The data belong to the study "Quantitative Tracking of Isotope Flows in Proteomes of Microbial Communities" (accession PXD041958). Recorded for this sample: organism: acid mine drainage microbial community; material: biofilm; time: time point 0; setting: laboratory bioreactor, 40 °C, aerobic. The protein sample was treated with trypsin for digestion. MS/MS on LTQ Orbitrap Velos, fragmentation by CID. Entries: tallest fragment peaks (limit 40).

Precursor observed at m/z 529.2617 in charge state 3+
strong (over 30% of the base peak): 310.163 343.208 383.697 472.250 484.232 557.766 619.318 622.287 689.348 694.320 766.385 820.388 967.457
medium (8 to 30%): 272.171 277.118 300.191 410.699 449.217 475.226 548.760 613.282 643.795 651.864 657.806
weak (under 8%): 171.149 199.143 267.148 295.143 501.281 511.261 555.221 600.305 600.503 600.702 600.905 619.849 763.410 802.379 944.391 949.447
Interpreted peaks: 272.171 is y2 | 343.208 is y3 | 472.250 is y4 | 619.318 is y5 | 310.163 is y5^2+ | 766.385 is y6 | 383.697 is y6^2+ | 449.217 is y7^2+ | 643.795 is y10^2+ | 694.320 is y11^2+ | 199.143 is b2 | 300.191 is b3 | 689.348 is b6 | 820.388 is b7 | 967.457 is b8 | 802.379 is b7-18 | 949.447 is b8-18 | 171.149 is a2 | 267.148 is FF-28 internal | 277.118 is FE internal | 295.143 is FF internal
Top candidate: VVTPEYMFFEAPR
P(correct): 0.99
Formula: C75H108N16O20S; Monoisotopic mass: 1584.7647 Da; Mass error: -0.9 ppm; Cleavages seen: 8 of 12; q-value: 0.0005